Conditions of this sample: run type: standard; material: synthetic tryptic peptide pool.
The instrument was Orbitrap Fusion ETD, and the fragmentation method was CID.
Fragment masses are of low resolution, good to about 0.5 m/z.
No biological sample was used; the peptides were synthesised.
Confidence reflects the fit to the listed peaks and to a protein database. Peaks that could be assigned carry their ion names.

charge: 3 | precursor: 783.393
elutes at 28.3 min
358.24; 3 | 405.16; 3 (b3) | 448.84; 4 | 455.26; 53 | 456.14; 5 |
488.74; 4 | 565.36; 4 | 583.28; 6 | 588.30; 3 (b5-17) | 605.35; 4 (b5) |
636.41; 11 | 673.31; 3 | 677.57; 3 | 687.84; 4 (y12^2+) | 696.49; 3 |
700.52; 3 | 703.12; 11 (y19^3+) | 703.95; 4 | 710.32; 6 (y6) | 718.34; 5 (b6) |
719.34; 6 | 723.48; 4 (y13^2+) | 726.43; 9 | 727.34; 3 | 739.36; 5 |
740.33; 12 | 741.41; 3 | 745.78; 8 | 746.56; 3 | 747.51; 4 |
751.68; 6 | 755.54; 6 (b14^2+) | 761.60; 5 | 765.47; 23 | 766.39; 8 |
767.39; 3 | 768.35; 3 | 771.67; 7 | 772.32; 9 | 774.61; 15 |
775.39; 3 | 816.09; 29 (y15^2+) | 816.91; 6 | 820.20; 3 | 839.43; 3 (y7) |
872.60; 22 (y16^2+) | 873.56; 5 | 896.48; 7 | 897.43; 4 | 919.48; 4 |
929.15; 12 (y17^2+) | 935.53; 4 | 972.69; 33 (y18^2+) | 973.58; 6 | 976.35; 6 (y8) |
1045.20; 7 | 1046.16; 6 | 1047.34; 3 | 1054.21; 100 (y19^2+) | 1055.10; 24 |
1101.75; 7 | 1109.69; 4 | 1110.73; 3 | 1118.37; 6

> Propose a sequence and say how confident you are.
IQYSLLGQAKQAAHEC(cam)STSQK, probability 0.99

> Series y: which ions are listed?
y6, y7, y8, y12, y13, y15, y16, y17, y18 and y19.

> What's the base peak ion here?
The identity of the m/z 1054.21 peak is y19^2+: the last 19 residues (YSLLGQAKQAAHECSTSQK), charge 2+.

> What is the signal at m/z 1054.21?
mz=1054.21; ion=y19^2+; description=the last 19 residues (YSLLGQAKQAAHECSTSQK), charge 2+

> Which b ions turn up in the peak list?
b3, b5, b6 and b14.